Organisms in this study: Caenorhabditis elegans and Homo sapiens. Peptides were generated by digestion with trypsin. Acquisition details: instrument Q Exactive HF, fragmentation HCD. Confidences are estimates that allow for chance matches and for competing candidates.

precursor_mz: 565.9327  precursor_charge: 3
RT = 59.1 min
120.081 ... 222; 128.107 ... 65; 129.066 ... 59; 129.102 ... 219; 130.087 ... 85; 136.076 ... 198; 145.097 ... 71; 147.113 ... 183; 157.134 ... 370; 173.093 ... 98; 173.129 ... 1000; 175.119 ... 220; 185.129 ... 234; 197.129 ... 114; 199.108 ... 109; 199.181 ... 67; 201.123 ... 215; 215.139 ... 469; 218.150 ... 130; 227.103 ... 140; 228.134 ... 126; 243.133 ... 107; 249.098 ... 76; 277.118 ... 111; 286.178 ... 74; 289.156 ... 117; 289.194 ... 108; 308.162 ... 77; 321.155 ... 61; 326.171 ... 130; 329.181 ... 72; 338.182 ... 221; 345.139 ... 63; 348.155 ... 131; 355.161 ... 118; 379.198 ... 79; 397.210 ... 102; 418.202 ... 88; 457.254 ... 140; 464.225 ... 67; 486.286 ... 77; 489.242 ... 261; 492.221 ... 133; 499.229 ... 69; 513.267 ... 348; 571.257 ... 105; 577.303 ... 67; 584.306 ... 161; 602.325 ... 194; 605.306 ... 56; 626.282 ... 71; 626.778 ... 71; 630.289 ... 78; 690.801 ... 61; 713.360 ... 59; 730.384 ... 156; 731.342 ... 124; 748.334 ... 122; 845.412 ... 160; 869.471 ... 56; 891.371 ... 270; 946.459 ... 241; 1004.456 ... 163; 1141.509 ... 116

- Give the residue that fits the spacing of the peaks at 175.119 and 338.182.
  Between the peaks lies a gap of 163.063, matching tyrosine (Y), for which the residue mass is 163.063.

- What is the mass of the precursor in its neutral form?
  1694.776 Da, found by subtracting 1.00728 from the m/z and multiplying the difference by 3.

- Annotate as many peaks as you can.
  175.119 → y1
338.182 → y2
630.289 → y4
731.342 → y5
891.371 → y6
1004.456 → y7
1141.509 → y8
571.257 → y8^2+
748.334 → y11^2+
499.229 → y11^3+
201.123 → b2
321.155 → y2-NH3
626.282 → y9-H2O^2+
626.778 → y9-NH3^2+
690.801 → y10-H2O^2+
173.129 → a2
308.162 → internal VPE-H2O
326.171 → internal VPE
355.161 → internal PEQ
492.221 → internal PEQH
605.306 → internal PEQHI
136.076 → immonium Y

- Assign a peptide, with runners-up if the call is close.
  TVPEQHIC[Carbamidomethyl]TYEYR
Confidence: 0.99